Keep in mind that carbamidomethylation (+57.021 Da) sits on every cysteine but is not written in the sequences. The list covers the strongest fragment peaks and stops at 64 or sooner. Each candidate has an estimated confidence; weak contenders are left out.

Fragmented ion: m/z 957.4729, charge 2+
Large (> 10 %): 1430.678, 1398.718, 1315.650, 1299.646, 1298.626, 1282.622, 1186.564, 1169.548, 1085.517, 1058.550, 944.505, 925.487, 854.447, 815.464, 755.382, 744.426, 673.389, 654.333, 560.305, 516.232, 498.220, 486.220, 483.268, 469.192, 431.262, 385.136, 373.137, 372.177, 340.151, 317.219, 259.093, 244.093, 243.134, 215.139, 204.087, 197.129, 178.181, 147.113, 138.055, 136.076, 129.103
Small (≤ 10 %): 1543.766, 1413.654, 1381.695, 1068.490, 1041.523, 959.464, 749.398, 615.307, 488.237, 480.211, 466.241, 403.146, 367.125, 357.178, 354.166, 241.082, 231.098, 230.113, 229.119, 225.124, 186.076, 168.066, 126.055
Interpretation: EGDTLVLTCAVTGNPRPN (confidence 0.99)
Chemical formula: C79H132N24O29S
Monoisotopic mass: 1912.9313 Da
Bond coverage: 11 of 17
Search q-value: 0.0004
Order taken from the database: E1-T4, G13-N14, P15-R16, P17-N18
Annotated peaks:
mz,ion
230.11,y2
385.14,b4-H2O
403.15,b4
466.24,y4-NH3
483.27,y4
488.24,a5
498.22,b5-H2O
516.23,b5
615.31,b6
654.33,y6
755.38,y7
854.45,y8
925.49,y9
1068.49,y10-NH3
1085.52,y10
1169.55,y11-NH3
1186.56,y11
1282.62,y12-NH3
1299.65,y12
1381.70,y13-NH3
1398.72,y13
1413.65,b14-H2O

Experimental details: The study develops StrucGP, an algorithm for interpreting site-specific N-glycan structures on intact glycopeptides from tandem mass spectra. Intact glycopeptides from mouse brain, Drosophila cells and a mixture of four standard glycoproteins were analysed, using different combinations of desalting and enrichment columns and exoglycosidase digestions (sialidase, fucosidase, hexosaminidase, galactosidase) to validate the structure assignments. The sample: organism: Mus musculus; material: brain; treatment: hexosaminidase. Proteolysis: trypsin. Instrument: Orbitrap Fusion Lumos, HCD.